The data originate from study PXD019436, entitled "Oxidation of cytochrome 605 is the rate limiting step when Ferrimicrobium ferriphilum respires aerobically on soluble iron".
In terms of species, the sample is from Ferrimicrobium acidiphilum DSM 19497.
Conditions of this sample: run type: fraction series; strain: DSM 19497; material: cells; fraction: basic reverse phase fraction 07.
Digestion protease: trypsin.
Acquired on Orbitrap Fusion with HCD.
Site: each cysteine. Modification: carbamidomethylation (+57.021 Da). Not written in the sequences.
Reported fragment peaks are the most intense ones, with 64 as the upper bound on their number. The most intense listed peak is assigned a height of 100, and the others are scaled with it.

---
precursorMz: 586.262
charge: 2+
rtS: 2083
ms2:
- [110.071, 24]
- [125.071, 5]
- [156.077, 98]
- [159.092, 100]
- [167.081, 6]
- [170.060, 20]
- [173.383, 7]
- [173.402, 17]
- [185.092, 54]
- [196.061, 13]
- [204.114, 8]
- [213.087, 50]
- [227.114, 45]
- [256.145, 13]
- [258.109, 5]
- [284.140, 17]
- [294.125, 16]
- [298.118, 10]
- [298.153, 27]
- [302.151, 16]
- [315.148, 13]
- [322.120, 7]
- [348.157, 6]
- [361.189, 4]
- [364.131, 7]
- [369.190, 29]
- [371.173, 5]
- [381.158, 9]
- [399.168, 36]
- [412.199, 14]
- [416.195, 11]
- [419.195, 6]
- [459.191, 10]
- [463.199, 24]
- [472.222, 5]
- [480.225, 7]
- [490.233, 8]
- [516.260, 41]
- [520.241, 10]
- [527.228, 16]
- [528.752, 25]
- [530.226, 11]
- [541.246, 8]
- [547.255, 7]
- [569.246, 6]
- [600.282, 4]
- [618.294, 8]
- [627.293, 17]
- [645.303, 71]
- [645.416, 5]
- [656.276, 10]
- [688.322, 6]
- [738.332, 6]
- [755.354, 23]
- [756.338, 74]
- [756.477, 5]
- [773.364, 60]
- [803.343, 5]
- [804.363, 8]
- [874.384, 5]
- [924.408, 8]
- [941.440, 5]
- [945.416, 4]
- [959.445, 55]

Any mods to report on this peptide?
Nope.

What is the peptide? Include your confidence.
DPWQEFAAAH (99%)

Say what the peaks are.
immonium H 110.071, y_1 156.077, immonium W 159.092, a_2 185.092, b_2 213.087, y_2 227.114, internal PW-CO 256.145, internal QE 258.109, internal PW 284.140, y_3 298.153, internal WQ 315.148, internal EFA 348.157, internal FAAA 361.189, y_4 369.190, a_3 371.173, b_3-H2O 381.158, b_3 399.168, internal PWQ 412.199, internal EFAA 419.195, y_8++ 480.225, y_5 516.260, y_9-NH3++ 520.241, b_4 527.228, y_9++ 528.752, internal PWQE 541.246, y_6-H2O 627.293, y_6 645.303, b_5 656.276, y_7-H2O 755.354, y_7-NH3 756.338, y_7 773.364, b_6 803.343, b_7 874.384, y_8-H2O 941.440, b_8 945.416, y_8 959.445